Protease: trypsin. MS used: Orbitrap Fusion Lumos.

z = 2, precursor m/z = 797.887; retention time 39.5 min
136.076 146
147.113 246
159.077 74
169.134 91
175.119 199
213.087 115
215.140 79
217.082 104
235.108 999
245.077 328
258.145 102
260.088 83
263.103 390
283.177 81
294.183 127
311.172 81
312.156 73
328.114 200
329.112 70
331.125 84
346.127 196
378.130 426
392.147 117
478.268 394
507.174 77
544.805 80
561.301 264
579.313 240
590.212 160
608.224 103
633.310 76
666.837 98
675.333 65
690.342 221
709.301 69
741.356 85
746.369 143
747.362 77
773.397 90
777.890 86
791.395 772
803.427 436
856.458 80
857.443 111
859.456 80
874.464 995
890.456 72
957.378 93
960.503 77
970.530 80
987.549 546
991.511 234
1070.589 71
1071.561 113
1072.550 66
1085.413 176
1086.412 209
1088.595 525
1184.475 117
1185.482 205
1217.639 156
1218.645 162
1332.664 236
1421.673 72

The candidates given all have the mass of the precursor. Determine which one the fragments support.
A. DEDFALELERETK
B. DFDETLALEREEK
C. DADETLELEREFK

Which one? B, DFDETLALEREEK. b and y ions matched to peaks: 5 for A, 15 for B and 2 for C.

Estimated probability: 99%
Assignments: 147.113 is y(1) | 215.140 is TL internal | 217.082 is DE-CO internal | 235.108 is a(2) | 245.077 is DE internal | 258.145 is y(2)-H2O | 263.103 is b(2) | 328.114 is DET-H2O internal | 346.127 is DET internal | 378.130 is b(3) | 392.147 is FDE internal | 507.174 is b(4) | 544.805 is y(9)^2 | 561.301 is y(4) | 590.212 is b(5)-H2O | 608.224 is b(5) | 666.837 is y(11)^2 | 690.342 is y(5) | 803.427 is y(6) | 856.458 is y(7)-H2O | 857.443 is y(7)-NH3 | 874.464 is y(7) | 970.530 is y(8)-NH3 | 987.549 is y(8) | 1070.589 is y(9)-H2O | 1071.561 is y(9)-NH3 | 1088.595 is y(9) | 1217.639 is y(10) | 1218.645 is y(10) iso1 | 1332.664 is y(11)